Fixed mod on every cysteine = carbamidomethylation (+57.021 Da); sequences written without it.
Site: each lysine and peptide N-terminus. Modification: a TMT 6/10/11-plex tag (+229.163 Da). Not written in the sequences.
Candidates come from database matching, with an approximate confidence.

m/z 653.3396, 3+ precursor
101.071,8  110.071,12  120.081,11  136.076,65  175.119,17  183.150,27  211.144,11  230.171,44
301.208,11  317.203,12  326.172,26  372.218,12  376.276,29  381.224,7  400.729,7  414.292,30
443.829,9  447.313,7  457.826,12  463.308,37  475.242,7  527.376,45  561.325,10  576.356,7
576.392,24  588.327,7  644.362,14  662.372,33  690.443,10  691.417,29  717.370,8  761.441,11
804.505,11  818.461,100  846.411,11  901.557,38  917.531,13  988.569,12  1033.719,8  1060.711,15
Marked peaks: 136.076 (imm. Y), 527.376 (b3), 230.171 (intact tag), 414.292 (b2), 175.119 (y1), 110.071 (imm. H), 301.208 (b1), 846.411 (y6), 690.443 (b4), 101.071 (imm. Q), 717.370 (y5), 475.242 (y3), 588.327 (y4)
Peptide call: AIIYQYMEEIYHR
Assignment confidence: near certain
PTMs: only the fixed ones | Molecular formula: C88[13C]4H137N20[15N]O24S | Calculated monoisotopic mass: 1956.9971 Da | Cleavages seen: 9 of 12 | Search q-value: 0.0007 | Observed mass: 1956.997 Da

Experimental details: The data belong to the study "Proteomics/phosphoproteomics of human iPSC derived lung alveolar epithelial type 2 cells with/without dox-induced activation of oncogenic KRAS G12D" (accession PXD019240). Species of origin: Homo sapiens. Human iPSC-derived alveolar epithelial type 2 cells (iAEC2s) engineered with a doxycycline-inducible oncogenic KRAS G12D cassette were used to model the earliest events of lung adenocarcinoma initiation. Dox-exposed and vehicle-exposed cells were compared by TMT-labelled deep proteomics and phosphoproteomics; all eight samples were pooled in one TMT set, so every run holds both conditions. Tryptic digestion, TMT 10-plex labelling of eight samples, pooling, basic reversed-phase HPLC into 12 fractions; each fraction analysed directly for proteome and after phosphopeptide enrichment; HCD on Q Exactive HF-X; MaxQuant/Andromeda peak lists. Sample details: strain: iPSC line with NKX2-1 GFP and SFTPC tdTomato reporters; material: iPSC-derived alveolar epithelial type 2 cells; genotype: doxycycline-inducible KRAS G12D in AAVS1; extract: whole proteome; tmt mix: doxycycline vs vehicle. The digestion used trypsin. Spectra from Q Exactive HF-X. Multiply charged fragments may be listed at their singly charged m/z, since the data were charge-deconvoluted.